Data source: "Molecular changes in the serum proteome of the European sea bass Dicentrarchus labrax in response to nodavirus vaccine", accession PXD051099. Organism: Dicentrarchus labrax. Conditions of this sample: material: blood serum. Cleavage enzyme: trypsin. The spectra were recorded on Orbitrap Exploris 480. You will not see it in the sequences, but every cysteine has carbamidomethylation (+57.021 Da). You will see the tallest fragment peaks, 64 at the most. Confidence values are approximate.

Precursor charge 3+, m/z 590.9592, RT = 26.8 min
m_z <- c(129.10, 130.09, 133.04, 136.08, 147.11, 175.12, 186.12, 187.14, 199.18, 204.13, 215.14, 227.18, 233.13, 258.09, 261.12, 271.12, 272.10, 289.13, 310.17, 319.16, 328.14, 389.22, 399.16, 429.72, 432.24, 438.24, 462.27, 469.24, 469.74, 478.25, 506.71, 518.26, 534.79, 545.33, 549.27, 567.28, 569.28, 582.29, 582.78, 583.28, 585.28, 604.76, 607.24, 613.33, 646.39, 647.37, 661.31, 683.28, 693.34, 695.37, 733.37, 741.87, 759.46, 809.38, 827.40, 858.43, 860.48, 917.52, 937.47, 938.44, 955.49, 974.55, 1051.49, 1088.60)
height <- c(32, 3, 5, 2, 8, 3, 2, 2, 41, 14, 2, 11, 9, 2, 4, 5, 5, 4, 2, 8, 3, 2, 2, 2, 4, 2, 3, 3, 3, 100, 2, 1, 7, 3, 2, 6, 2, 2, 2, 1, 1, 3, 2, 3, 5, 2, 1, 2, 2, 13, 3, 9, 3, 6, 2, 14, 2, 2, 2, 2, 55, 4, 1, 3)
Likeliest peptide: CKPCHNGGTLTLLDGK (confidence 0.99)
Modifications: only the fixed ones
Monoisotopic mass: 1769.8553 Da
Precursor error: +0.3 ppm
Matched intensity: 28%
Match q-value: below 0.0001
Source protein: Complement component C9 (A0A8C4F532)
Location: 562-577
Identified fragments:
m/z 129.10: y1-18
m/z 130.09: y1-17
m/z 133.04: a1
m/z 147.11: y1
m/z 186.12: y2-18
m/z 204.13: y2
m/z 271.12: b2-18
m/z 272.10: b2-17
m/z 289.13: b2
m/z 319.16: y3
m/z 399.16: b6^2+
m/z 432.24: y4
m/z 506.71: b9^2+
m/z 545.33: y5
m/z 585.28: precursor-17^3+
m/z 604.76: b11-18^2+
m/z 613.33: y12^2+
m/z 661.31: b12-18^2+
m/z 683.28: b5
m/z 693.34: y13^2+
m/z 741.87: y14^2+
m/z 759.46: y7
m/z 917.52: y9
m/z 974.55: y10
m/z 1088.60: y11